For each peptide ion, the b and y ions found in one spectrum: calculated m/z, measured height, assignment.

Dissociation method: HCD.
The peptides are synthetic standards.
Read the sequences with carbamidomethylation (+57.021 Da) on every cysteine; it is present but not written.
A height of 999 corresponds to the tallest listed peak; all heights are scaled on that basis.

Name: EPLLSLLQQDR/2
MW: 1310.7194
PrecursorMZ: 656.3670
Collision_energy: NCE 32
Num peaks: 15
175.119 140 y1
227.103 40 b2
290.146 50 y2
340.187 70 b3
418.204 130 y3
453.271 30 b4
486.777 10 y8++
540.303 10 b5
546.263 310 y4
591.846 20 y10++
659.347 450 y5
772.431 360 y6
859.463 999 y7
972.547 260 y8
1085.631 110 y9

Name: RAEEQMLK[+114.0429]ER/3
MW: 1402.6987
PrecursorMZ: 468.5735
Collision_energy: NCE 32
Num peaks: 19
175.119 170 y1
228.146 70 b2
243.619 10 b4++
273.653 20 y3++
304.162 280 y2
307.648 30 b5++
330.195 70 y4++
357.188 220 b3
395.716 20 y5++
459.745 90 y6++
486.231 529 b4
546.299 979 y3
614.289 999 b5
615.301 240 b9++
659.383 879 y4
745.330 380 b6
790.424 390 y5
858.414 80 b7
918.483 20 y6

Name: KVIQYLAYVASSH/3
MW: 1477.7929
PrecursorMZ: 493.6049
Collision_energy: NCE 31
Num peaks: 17
156.077 999 y1
243.109 420 y2
250.627 50 y5++
330.141 310 y3
332.158 50 y6++
341.255 50 b3
373.234 40 b6++
401.178 929 y4
408.753 70 b7++
469.313 230 b4
500.246 539 y5
632.377 649 b5
663.310 300 y6
734.347 300 y7
745.461 230 b6
816.498 460 b7
979.561 220 b8

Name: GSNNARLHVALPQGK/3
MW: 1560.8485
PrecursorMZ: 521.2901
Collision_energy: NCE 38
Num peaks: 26
145.061 80 b2
147.113 120 y1
204.134 300 y2
259.104 10 b3
332.193 70 y3
425.251 20 y8++
425.718 410 b8++
429.246 999 y4
475.252 160 b9++
510.770 340 b10++
542.330 130 y5
559.843 20 y10++
567.312 90 b11++
595.362 40 y11++
600.285 140 b6
613.367 220 y6
652.383 40 y12++
709.405 40 y13++
712.435 90 y7
713.369 120 b7
849.494 20 y8
850.428 160 b8
949.496 20 b9
962.578 30 y9
1020.533 30 b10
1133.617 40 b11

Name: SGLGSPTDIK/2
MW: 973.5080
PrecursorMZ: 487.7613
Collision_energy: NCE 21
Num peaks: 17
145.061 70 b2
147.113 50 y1
258.145 290 b3
260.197 110 y2
287.166 20 y5++
315.166 90 b4
375.224 10 y3
402.198 100 b5
415.735 270 y8++
444.245 40 y9++
573.324 360 y5
660.356 200 y6
715.326 50 b8
717.378 999 y7
828.410 20 b9
830.462 80 y8
887.483 30 y9

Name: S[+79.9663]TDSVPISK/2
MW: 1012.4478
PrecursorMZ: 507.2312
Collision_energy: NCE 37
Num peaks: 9
147.113 110 y1
234.145 460 y2
269.053 10 b2
347.229 50 y3
444.282 999 y4
543.350 110 y5
630.382 200 y6
745.409 210 y7
846.457 20 y8

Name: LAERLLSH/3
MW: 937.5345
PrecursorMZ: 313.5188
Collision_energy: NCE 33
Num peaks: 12
156.077 999 y1
185.128 20 b2
243.109 200 y2
313.193 30 y5++
356.193 20 y3
377.714 30 y6++
413.233 90 y7++
469.277 50 y4
470.272 150 b4
583.356 140 b5
625.378 20 y5
754.421 10 y6